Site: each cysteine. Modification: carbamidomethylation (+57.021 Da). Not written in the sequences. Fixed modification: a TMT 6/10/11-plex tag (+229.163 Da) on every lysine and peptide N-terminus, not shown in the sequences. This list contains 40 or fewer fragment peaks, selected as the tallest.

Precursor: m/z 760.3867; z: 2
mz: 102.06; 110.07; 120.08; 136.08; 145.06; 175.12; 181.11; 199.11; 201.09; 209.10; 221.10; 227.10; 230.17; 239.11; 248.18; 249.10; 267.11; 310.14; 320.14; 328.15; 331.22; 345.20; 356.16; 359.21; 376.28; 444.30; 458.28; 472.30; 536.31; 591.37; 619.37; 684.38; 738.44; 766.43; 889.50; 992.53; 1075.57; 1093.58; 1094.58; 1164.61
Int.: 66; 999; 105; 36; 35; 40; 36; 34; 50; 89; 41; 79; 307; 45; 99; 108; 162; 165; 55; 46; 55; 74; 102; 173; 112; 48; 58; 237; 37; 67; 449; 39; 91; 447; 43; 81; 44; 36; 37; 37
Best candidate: ELFFPETAHEA
How sure: 0.99
Alternatives: n/a
PTMs: only the fixed ones
Formula: C68[13C]4H103N14[15N]O21
Theoretical neutral mass: 1518.7557 Da
Error: +2.0 ppm
Matched intensity: 86%
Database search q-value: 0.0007
Protein match: Phosphomannomutase 1 (Pmm1, O35621)
Location: 252-262
Organism: Mus musculus
Ion assignments:
- 356.16: y3
- 359.21: b1
- 472.30: b2
- 619.37: b3
- 766.43: b4
- 992.53: b6
- 1093.58: b7
- 1164.61: b8
- 201.09: y2-18
- 1075.57: b7-18
- 331.22: a1
- 444.30: a2
- 591.37: a3
- 738.44: a4
- 181.11: int. AH-28
- 199.11: int. PE-28
- 209.10: int. AH
- 227.10: int. PE
- 239.11: int. HE-28
- 249.10: int. HE-18
- 267.11: int. HE
- 310.14: int. PET-18
- 328.15: int. PET
- 102.06: immonium E
- 110.07: immonium H
- 120.08: immonium F
- 230.17: whole tag
- 1094.58: b7 isotope

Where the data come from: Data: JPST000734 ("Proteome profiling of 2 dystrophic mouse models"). Sample species: Mus musculus. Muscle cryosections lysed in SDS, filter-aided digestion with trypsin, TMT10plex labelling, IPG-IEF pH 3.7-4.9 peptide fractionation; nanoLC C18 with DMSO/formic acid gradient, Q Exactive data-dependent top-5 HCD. Recorded for this sample: strain: C57BL/6 background; material: tibialis anterior muscle; health: mixed: healthy and Duchenne muscular dystrophy models; time: 80 weeks of age; multiplexed genotypes: wild type, mdx, mdx52 (3 mice each); fraction: IEF fraction 31. enzyme=trypsin. Spectra from Q Exactive, fragmentation method HCD.